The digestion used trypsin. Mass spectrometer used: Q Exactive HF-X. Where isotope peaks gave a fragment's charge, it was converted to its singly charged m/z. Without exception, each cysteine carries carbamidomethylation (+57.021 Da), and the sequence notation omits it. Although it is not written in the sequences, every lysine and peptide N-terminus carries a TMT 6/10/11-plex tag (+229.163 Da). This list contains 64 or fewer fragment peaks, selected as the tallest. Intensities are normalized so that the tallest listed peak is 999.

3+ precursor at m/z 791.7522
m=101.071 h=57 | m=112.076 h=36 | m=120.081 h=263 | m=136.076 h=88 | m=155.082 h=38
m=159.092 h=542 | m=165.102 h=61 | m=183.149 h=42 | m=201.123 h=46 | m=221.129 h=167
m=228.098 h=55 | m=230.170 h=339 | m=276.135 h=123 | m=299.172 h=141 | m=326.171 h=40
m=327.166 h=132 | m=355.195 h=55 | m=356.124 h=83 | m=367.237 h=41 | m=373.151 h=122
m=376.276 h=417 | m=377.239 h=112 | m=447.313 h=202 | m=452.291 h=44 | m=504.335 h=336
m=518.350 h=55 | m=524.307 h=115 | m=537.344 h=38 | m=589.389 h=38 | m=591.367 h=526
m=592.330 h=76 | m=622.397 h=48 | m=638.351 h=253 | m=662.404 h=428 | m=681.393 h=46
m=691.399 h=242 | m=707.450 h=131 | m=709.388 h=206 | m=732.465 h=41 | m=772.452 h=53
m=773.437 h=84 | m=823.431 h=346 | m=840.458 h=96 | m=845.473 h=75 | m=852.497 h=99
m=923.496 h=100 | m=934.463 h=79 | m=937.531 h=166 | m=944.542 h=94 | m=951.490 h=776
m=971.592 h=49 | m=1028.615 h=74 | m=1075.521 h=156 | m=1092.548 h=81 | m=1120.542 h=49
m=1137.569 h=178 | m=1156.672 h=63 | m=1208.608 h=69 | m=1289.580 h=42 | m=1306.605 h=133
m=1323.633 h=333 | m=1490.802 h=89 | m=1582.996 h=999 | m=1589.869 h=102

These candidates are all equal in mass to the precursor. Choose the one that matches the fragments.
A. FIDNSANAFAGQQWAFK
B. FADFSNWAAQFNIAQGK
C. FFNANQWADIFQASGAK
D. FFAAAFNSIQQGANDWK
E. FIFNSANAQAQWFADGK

C. The b and y ion matches total 2 for A, 2 for B, 15 for C, 3 for D and 2 for E.

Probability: 99%
Annotation:
mz,ion
951.490,b6
159.092,immonium W
591.367,y4
662.404,y5
376.276,y1
823.431,b5
230.170,intact tag
504.335,y3
1323.633,b9
120.081,immonium F
638.351,b3
709.388,b4
447.313,y2
1137.569,b7
937.531,y7
1306.605,b9-17
276.135,int FQ
373.151,int WAD
524.307,b2
377.239,b1
923.496,a6
773.437,y6-17
934.463,b6-17
1208.608,b8
101.071,immonium Q
772.452,y6-18
1120.542,b7-17
681.393,a4